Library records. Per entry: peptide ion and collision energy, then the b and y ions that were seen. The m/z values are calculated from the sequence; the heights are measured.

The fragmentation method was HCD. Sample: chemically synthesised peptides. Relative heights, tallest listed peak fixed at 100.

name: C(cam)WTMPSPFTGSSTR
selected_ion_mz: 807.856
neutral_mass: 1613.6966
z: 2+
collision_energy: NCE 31
peaks:
- [175.119, 2, "y1"]
- [347.117, 26, "b2"]
- [363.199, 1, "y3"]
- [426.714, 2, "y8(2+)"]
- [448.165, 30, "b3"]
- [507.252, 3, "y5"]
- [518.757, 3, "y10(2+)"]
- [579.205, 1, "b4"]
- [584.277, 2, "y11(2+)"]
- [608.300, 3, "y6"]
- [755.368, 1, "y7"]
- [852.421, 12, "y8"]
- [939.453, 6, "y9"]
- [1036.506, 100, "y10"]
- [1167.546, 15, "y11"]
- [1268.594, 23, "y12"]

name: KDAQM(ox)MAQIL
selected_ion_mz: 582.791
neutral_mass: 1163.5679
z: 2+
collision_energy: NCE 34
peaks:
- [132.102, 53, "y1"]
- [244.129, 8, "b2"]
- [245.186, 63, "y2"]
- [295.634, 46, "b5(2+)"]
- [315.166, 7, "b3"]
- [361.154, 18, "b6(2+)"]
- [373.245, 2, "y3"]
- [396.673, 37, "b7(2+)"]
- [443.225, 13, "b4"]
- [460.702, 7, "b8(2+)"]
- [517.244, 7, "b9(2+)"]
- [590.260, 53, "b5"]
- [721.301, 49, "b6"]
- [792.338, 57, "b7"]
- [920.396, 100, "b8"]
- [1033.480, 10, "b9"]

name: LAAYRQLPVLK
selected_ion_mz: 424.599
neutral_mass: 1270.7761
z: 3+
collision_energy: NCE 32
peaks:
- [147.113, 75, "y1"]
- [185.128, 30, "b2"]
- [228.663, 2, "y4(2+)"]
- [256.166, 1, "b3"]
- [260.197, 71, "y2"]
- [352.198, 15, "b6(2+)"]
- [359.265, 4, "y3"]
- [408.740, 1, "b7(2+)"]
- [427.285, 1, "y7(2+)"]
- [456.318, 31, "y4"]
- [506.801, 1, "b9(2+)"]
- [508.816, 9, "y8(2+)"]
- [544.335, 70, "y9(2+)"]
- [569.402, 2, "y5"]
- [575.330, 2, "b5"]
- [579.853, 100, "y10(2+)"]
- [697.461, 2, "y6"]
- [703.389, 47, "b6"]
- [816.473, 5, "b7"]
- [853.562, 1, "y7"]
- [1012.594, 24, "b9"]
- [1016.625, 1, "y8"]